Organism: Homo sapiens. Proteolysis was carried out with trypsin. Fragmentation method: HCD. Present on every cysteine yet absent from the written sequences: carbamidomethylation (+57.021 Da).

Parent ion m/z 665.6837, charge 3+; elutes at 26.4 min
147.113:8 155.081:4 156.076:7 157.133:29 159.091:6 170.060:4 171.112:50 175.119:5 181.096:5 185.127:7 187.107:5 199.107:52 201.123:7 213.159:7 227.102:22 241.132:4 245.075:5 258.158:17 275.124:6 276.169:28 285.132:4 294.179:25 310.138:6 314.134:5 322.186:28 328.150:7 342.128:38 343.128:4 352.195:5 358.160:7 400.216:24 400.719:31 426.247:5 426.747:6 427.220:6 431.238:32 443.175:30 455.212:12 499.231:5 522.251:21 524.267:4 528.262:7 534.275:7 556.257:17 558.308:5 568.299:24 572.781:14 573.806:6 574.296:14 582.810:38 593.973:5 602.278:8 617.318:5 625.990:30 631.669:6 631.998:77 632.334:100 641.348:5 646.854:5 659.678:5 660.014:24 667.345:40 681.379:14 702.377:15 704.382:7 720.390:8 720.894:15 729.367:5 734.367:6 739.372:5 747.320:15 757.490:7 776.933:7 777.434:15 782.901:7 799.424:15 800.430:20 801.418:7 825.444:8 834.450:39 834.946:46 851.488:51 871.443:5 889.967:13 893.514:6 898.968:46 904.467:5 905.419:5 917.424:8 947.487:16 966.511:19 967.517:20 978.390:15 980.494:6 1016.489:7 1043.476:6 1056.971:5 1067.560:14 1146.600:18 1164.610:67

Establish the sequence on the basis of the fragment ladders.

The precursor sits at m/z 665.6837 with charge 3+, so the neutral mass is 1994.029 Da.

We read the y series from the C-terminus, starting from water plus a proton (19.018):
y1 147.113: +128.095 = K
y2 294.179: +147.066 = F
y3 431.238: +137.059 = H
y4 568.299: +137.061 = H
y5 681.379: +113.080 = L/I
y7 851.488: +170.109 = a gap, perhaps A + V, or G + L/I
y8 966.511: +115.023 = possibly D
y9 1067.560: +101.049 = T
y10 1164.610: +97.050 = P
The last y ion falls 830.43 short of MH+, which corresponds to an unresolved gap

b series, read from the N-terminus, starting from a proton (1.007):
b2 199.107: +198.100 = a gap, perhaps P + T
b3 328.150: +129.043 = E
b4 443.175: +115.025 = D
b5 556.257: +113.082 = L/I

b 556.257 plus y 1164.610 differs from the neutral mass plus two protons by 275.18 = a gap, perhaps F + K

Sequence with mass gaps: <gap 198.100>EDL<gap 275.18>PT<gap 115.023><gap 170.109>LHHFK. L is written for L/I.

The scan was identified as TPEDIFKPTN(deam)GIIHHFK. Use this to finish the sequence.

The gap of 198.100 is TP, calculated 198.100.
The gap of 275.18 is FK, calculated 275.163.
The gap of 115.023 is N(deam), calculated 115.027.
The gap of 170.109 is GI, calculated 170.106.
Total: 1994.026 Da calculated, 1994.029 Da from the precursor.

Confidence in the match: 99%
Peak identities: y1 147.113; y2 294.179; y3 431.238; y4 568.299; y5 681.379; y7 851.488; y7(2+) 426.247; y8 966.511; y9 1067.560; y10 1164.610; y10(2+) 582.810; y11(2+) 646.854; y12(2+) 720.390; y13(2+) 776.933; y14(2+) 834.450; y15(2+) 898.968; y16(2+) 947.487; y16(3+) 631.998; b2 199.107; b3 328.150; b4 443.175; b5 556.257; b10(2+) 572.781; b14(2+) 782.901; y2-18 276.169; y6-17 777.434; y10-18 1146.600; y10-18(2+) 573.806; y10-17(2+) 574.296; y14-18(2+) 825.444; y15-18(2+) 889.967; b2-18 181.096; b3-18 310.138; a2 171.112; a5 528.262; parent-18(3+) 659.678; int. PE 227.102; int. ED 245.075; int. HH 275.124; int. HF 285.132; int. PTN(deam) 314.134; int. PED 342.128; int. EDI 358.160; int. PEDI 455.212; int. PEDIF 602.278; y16(3+) iso1 632.334; y14(2+) iso1 834.946; y8 iso1 967.517